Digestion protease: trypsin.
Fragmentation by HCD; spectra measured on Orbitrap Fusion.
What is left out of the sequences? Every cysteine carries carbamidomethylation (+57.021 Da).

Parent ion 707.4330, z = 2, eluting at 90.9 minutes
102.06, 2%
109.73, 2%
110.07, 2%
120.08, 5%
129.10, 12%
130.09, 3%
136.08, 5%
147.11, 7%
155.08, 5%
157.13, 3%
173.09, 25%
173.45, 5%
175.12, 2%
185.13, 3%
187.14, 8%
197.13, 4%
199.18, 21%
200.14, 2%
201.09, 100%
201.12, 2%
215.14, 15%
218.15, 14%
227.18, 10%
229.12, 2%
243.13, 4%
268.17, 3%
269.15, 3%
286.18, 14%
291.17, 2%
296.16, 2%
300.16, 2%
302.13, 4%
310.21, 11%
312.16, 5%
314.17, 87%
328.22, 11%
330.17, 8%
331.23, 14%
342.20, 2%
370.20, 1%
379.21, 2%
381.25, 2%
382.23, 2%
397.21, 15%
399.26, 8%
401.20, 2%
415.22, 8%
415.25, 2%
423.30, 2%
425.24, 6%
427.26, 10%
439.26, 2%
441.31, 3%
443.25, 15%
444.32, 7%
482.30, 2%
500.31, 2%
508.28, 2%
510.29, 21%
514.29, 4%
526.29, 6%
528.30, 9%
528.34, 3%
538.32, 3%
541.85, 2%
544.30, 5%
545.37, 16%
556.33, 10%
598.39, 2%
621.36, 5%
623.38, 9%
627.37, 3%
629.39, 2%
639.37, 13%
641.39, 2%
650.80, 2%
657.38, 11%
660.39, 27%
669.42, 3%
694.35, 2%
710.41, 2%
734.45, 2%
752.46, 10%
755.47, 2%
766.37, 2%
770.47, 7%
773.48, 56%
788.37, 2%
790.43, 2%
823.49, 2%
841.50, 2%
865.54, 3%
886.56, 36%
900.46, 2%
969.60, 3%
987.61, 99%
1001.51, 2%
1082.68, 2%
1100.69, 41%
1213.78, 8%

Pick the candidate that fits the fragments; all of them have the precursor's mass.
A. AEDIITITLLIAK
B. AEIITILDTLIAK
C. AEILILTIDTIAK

AEIITILDTLIAK, candidate B.

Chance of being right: 99%
Ion assignments:
b2: 201.09
y9: 987.61
b3: 314.17
y7: 773.48
y10: 1100.69
y8: 886.56
y6: 660.39
a2: 173.09
internal II-CO: 199.18
b5-H2O: 510.29
y5: 545.37
internal TILD: 443.25
internal IT: 215.14
y3: 331.23
a3: 286.18
y2: 218.15
y1-H2O: 129.10
internal IIT: 328.22
internal IIT-H2O: 310.21
b4: 427.26
internal II: 227.18
b5: 528.30
b6-H2O: 623.38
y11: 1213.78
internal LDT: 330.17
a4: 399.26
internal IT-CO: 187.14
y4: 444.32
y1: 147.11
internal LDT-H2O: 312.16
internal EI: 243.13
internal IT-H2O: 197.13
y9-H2O: 969.60
internal IA: 185.13
y1-NH3: 130.09
y5-NH3: 528.34
internal IA-CO: 157.13
internal IITI: 441.31
y11-H2O++: 598.39
y2-H2O: 200.14
b6: 641.39
b3-H2O: 296.16
E immonium: 102.06
internal ILD: 342.20
internal LD: 229.12
y10-H2O++: 541.85
a5: 500.31
y10-H2O: 1082.68
y2-NH3: 201.12
y7-H2O: 755.47